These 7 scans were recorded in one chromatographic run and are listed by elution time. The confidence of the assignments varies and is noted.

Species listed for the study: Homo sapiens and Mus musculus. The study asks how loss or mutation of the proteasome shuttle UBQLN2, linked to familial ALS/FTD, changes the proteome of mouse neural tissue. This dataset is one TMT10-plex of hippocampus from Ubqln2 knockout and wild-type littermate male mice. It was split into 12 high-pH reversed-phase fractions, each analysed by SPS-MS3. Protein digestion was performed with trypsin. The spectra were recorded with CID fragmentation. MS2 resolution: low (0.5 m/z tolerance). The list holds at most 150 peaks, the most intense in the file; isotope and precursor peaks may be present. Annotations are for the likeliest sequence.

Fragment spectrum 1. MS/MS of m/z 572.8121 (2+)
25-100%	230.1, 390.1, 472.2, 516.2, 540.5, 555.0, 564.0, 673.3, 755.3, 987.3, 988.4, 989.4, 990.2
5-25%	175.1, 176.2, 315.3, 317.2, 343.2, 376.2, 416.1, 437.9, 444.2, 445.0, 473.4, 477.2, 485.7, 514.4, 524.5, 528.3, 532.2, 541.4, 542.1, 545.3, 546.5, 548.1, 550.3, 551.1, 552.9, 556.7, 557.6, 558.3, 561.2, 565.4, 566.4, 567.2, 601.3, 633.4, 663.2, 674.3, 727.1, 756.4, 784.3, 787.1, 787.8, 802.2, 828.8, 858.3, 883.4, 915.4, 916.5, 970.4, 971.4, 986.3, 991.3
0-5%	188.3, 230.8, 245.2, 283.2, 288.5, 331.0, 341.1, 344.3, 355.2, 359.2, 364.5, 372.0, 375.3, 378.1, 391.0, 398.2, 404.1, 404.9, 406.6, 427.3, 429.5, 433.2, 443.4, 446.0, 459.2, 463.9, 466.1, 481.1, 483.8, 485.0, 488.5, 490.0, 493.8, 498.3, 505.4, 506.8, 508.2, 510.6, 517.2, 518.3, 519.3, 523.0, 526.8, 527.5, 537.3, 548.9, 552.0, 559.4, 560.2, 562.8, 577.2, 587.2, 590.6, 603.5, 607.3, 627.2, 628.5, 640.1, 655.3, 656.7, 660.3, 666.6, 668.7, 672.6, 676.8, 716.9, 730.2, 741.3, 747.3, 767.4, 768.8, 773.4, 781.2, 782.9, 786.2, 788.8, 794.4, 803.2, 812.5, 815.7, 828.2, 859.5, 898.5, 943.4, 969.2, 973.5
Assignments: 175.1 y1; 343.2 b1; 390.1 y4; 391.0 y4 M+1; 444.2 a2; 472.2 b2; 473.4 b2 M+1; 564.0 parent-H2O++; 673.3 y7; 674.3 y7 M+1; 755.3 b5; 756.4 b5 M+1; 802.2 y8; 803.2 y8 M+1; 883.4 b7; 970.4 b8
Hits:
  [+229.1629]-IEPGEGASR	fair

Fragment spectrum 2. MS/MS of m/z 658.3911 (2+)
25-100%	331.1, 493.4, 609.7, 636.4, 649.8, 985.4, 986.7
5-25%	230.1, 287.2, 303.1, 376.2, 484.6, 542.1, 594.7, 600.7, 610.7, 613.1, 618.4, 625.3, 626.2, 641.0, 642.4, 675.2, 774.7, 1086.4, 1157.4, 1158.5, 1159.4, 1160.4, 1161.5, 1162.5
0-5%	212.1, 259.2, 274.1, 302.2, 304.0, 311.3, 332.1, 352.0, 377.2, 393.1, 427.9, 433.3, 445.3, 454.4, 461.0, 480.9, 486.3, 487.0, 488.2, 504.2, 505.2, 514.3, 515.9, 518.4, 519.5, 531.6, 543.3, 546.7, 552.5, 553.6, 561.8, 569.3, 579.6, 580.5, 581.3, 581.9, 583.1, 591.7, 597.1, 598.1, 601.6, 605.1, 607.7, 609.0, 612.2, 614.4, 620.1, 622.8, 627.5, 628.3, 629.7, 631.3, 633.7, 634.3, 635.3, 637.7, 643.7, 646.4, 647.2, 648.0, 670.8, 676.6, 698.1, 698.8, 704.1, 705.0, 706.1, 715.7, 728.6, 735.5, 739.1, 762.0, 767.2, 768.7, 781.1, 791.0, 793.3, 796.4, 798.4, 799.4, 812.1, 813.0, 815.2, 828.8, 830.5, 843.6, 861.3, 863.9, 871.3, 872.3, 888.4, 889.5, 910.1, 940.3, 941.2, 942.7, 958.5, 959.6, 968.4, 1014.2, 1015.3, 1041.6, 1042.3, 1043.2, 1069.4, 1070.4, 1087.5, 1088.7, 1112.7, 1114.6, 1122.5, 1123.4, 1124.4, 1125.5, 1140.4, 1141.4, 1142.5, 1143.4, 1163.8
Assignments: 303.1 a1; 331.1 b1; 376.2 y1; 377.2 y1 M+1; 493.4 y7++; 504.2 y2; 514.3 a3; 542.1 b3; 618.4 y3; 675.2 y4; 888.4 y6; 889.5 y6 M+1; 940.3 b7; 941.2 b7 M+1; 968.4 y7-NH3; 985.4 y7
Hits:
  [+229.1629]-TPNVGNQK[+229.1629]	firm
Protein's organism: Mus musculus

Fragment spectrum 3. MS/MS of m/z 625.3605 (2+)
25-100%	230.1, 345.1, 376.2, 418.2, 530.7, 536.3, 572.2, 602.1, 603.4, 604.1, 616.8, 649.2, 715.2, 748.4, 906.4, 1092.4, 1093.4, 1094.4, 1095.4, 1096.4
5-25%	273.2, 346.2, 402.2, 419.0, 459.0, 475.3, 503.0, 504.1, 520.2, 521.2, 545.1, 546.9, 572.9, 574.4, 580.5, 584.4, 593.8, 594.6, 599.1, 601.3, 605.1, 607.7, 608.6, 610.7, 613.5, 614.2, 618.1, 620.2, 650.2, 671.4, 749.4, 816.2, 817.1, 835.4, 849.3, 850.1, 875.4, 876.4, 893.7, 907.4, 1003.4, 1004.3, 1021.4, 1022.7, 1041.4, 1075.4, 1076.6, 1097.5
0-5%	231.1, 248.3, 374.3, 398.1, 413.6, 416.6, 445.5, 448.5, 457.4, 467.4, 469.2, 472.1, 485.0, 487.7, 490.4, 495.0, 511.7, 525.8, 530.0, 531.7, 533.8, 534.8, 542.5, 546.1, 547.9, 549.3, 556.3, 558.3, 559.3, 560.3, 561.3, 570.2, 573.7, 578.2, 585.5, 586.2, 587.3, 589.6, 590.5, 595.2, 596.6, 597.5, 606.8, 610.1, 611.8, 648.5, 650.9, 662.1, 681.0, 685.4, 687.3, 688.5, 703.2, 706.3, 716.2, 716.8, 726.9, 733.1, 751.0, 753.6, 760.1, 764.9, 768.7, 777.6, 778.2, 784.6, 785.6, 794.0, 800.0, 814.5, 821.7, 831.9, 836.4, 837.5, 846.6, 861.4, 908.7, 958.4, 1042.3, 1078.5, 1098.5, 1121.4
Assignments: nothing assigned
Hits: not identified

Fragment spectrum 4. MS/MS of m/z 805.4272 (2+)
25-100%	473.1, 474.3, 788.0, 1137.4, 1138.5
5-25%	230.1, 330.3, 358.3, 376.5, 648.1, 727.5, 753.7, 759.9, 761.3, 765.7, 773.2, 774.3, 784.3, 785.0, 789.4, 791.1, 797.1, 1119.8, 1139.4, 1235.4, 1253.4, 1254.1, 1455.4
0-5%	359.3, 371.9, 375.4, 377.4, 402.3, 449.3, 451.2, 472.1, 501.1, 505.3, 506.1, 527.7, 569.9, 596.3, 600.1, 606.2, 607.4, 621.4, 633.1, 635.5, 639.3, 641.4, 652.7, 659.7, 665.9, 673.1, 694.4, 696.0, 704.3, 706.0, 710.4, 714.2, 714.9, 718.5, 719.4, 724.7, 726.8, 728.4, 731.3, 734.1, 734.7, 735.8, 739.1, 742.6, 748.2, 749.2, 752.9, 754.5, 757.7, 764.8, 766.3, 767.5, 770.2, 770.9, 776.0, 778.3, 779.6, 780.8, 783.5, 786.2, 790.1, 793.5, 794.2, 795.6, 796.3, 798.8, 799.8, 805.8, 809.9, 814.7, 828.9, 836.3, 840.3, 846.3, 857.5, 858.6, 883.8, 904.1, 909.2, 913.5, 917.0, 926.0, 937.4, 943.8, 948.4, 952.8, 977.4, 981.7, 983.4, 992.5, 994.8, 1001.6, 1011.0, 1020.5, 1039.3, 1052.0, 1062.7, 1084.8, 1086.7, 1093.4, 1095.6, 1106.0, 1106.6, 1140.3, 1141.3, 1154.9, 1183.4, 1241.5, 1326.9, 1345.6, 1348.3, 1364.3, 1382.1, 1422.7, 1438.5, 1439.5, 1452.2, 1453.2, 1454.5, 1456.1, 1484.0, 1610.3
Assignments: 330.3 a1; 358.3 b1; 376.5 y1; 473.1 b2; 505.3 y2; 506.1 y2 M+1; 857.5 b6; 1137.4 y8
Hits:
  [+229.1629]-QDPGTEFTEK[+229.1629]	firm
Protein's organism: Mus musculus

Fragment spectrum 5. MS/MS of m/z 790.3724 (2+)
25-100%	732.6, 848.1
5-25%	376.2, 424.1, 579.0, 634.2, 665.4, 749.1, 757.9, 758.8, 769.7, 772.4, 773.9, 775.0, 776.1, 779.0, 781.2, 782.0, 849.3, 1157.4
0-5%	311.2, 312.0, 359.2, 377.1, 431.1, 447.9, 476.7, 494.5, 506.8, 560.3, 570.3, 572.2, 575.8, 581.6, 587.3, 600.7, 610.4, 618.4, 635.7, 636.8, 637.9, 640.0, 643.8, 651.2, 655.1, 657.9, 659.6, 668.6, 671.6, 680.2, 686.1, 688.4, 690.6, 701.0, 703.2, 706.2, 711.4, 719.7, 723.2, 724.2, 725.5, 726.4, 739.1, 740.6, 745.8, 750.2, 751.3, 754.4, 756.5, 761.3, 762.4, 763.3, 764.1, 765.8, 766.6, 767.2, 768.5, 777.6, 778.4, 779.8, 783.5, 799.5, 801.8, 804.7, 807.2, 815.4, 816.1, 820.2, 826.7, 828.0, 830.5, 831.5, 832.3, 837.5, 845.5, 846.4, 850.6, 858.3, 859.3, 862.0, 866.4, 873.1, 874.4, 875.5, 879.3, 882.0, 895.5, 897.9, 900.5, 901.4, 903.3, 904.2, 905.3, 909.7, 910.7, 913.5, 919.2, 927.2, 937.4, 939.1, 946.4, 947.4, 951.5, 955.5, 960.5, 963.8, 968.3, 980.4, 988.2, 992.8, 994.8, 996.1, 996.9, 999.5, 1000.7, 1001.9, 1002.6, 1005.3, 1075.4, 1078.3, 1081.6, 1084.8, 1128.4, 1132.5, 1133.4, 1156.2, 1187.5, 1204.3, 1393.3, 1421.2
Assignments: 376.2 y1; 377.1 y1 M+1; 634.2 b4; 732.6 y4; 749.1 b5; 750.2 b5 M+1; 781.2 parent-H2O++; 831.5 y5; 832.3 y5 M+1; 848.1 b6; 849.3 b6 M+1
Hits:
  [+42.0106]-M[+15.9949]EEWDVPQMK[+229.1629]	good

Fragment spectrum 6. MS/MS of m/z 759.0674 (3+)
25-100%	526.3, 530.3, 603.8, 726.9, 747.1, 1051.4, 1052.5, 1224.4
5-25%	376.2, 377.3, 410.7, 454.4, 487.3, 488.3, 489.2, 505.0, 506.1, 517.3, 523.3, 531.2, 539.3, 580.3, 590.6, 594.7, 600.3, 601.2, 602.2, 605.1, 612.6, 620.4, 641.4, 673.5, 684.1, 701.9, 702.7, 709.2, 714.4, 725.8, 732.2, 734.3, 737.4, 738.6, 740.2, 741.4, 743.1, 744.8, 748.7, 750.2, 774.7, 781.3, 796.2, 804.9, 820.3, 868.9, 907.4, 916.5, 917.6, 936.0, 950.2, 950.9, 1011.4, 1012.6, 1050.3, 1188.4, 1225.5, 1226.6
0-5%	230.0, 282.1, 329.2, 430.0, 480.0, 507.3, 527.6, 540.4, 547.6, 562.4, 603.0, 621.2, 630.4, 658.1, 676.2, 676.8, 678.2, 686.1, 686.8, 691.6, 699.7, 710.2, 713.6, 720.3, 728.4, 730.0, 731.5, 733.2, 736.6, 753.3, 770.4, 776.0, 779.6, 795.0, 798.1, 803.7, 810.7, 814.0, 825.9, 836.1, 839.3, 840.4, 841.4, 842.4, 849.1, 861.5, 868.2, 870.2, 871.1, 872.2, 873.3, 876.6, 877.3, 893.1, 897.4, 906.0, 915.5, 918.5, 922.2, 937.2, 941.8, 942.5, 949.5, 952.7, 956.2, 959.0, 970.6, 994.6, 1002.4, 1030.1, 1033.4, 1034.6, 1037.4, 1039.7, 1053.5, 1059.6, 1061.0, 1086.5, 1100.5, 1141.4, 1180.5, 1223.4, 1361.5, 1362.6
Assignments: 376.2 y1; 377.3 y1 M+1; 454.4 b7++; 523.3 y2; 526.3 y8++; 539.3 b9-H2O++; 580.3 y3; 603.8 b10-H2O++; 673.5 b5; 740.2 b13++; 796.2 y5; 820.3 b6; 897.4 y6; 907.4 b7; 950.9 b17++; 1051.4 y8; 1052.5 y8 M+1; 1180.5 y9; 1224.4 b10; 1225.5 b10 M+1
Hits:
  [+229.1629]-TAVTAFSSTEPGTSEGFK[+229.1629]	firm
Protein's organism: Mus musculus

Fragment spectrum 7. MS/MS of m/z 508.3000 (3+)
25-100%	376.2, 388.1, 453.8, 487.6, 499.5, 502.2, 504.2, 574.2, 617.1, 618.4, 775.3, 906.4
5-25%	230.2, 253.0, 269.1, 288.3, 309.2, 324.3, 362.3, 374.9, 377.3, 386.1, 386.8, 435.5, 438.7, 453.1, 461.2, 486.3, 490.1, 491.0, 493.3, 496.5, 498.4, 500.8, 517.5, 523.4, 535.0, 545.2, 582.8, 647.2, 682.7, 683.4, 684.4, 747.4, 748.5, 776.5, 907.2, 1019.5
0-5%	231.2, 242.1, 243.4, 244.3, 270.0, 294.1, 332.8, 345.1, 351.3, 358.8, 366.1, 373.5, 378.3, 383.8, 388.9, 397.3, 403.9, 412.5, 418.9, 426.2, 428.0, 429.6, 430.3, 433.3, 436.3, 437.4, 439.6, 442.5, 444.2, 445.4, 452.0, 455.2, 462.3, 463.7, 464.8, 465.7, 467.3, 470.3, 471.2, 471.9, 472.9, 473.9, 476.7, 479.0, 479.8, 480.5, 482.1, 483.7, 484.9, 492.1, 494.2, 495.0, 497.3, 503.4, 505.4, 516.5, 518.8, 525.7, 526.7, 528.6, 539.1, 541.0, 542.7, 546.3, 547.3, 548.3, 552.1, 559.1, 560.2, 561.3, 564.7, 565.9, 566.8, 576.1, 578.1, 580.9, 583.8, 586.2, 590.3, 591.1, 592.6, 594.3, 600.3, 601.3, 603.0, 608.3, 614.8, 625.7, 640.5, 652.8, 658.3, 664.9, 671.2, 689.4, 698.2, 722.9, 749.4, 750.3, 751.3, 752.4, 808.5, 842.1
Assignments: 309.2 y3++; 324.3 b4++; 374.9 y4++; 376.2 y1; 377.3 y1 M+1; 388.1 b5++; 453.8 b6++; 486.3 y2-H2O; 502.2 parent-H2O+++; 504.2 y2; 505.4 y2 M+1; 574.2 b8++; 647.2 b4; 775.3 b5; 906.4 b6; 907.2 b6 M+1; 1019.5 b7
Hits:
  [+229.1629]-NVGFQMLQK[+229.1629]	firm
Protein's organism: Mus musculus